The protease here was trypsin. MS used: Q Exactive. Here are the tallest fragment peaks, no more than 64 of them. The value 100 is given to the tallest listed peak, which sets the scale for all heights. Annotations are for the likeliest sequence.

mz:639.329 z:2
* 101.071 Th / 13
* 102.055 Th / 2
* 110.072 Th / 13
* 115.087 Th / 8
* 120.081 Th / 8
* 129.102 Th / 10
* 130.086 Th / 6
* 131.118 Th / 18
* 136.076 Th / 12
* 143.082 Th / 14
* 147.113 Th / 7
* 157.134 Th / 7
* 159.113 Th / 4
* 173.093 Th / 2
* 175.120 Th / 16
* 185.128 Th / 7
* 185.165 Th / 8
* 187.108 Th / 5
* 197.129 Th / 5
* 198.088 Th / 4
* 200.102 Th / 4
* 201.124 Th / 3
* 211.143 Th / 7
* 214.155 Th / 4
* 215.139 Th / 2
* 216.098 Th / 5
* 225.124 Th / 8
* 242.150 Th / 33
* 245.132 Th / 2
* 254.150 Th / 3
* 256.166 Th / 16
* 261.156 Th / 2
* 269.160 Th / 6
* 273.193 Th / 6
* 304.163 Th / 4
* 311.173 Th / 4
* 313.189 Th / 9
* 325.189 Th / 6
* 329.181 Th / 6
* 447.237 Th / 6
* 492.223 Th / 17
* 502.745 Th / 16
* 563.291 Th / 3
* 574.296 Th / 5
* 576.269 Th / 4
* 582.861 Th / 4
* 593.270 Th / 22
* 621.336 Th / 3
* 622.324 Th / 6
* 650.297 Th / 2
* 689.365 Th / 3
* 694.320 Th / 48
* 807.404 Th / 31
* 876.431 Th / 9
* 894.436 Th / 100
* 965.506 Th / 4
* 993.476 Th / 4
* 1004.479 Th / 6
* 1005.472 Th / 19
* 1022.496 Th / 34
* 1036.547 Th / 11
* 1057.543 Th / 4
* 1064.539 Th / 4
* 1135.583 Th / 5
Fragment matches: y8 = 894.436 | y6 = 694.320 | y9 = 1022.496 | LQ internal = 242.150 | y7 = 807.404 | y5 = 593.270 | y9-NH3 = 1005.472 | y4 = 492.223 | y1 = 175.120 | b3 = 256.166 | y9-H2O^2+ = 502.745 | b2 = 143.082 | Q immonium = 101.071 | y8-H2O = 876.431 | ALQ internal = 313.189 | a2 = 115.087 | AL-CO internal = 157.134 | AL internal = 185.128 | y9-H2O = 1004.479 | LQS internal = 329.181 | LT-H2O internal = 197.129 | y10 = 1135.583 | QS internal = 216.098 | LQS-H2O internal = 311.173 | y2 = 304.163 | QS-H2O internal = 198.088 | LQ-CO internal = 214.155 | SL internal = 201.124 | E immonium = 102.055 | LT internal = 215.139
Best match: AALQSLTTGMER 0.99
PTMs: none; Formula: C52H92N16O19S; Calculated monoisotopic mass: 1276.6445 Da; Explained intensity: 70%; Bond coverage: 9 of 11; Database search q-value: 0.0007; Neutral mass: 1276.643 Da